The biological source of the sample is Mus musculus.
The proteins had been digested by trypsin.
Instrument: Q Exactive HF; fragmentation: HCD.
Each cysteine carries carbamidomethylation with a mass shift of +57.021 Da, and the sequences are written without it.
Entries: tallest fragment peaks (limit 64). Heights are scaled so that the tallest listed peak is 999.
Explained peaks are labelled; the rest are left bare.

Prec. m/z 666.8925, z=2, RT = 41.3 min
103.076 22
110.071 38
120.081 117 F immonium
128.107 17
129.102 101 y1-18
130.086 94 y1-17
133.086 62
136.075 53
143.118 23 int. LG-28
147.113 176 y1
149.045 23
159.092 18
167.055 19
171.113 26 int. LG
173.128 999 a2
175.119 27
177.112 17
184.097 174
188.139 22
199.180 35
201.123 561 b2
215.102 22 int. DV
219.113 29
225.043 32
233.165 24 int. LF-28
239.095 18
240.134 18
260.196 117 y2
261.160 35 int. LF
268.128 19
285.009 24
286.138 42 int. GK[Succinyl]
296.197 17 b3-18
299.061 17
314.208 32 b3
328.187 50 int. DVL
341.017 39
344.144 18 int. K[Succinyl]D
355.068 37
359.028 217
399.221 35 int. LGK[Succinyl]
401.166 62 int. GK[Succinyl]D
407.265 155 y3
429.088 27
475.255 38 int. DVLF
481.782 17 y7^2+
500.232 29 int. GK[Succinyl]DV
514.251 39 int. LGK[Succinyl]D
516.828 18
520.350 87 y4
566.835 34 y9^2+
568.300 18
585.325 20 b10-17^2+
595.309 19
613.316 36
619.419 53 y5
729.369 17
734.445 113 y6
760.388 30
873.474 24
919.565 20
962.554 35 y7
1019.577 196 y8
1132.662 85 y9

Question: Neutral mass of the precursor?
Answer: From (m/z − 1.00728) × 2 we get 1331.770 Da.

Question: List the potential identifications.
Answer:
  SLLGK[Succinyl]DVLFLK (99%)

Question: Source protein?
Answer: Phosphoglycerate kinase 1 (Pgk1, P09411), residues 87 to 97.

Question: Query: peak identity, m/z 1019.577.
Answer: The identity of the m/z 1019.577 peak is y8: the last 8 residues (GKDVLFLK), charge 1+.

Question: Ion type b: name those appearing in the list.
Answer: b2 and b3.

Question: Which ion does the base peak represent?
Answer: The signal at m/z 173.128 is annotated a2: the first 2 residues (SL), charge 1+, minus CO.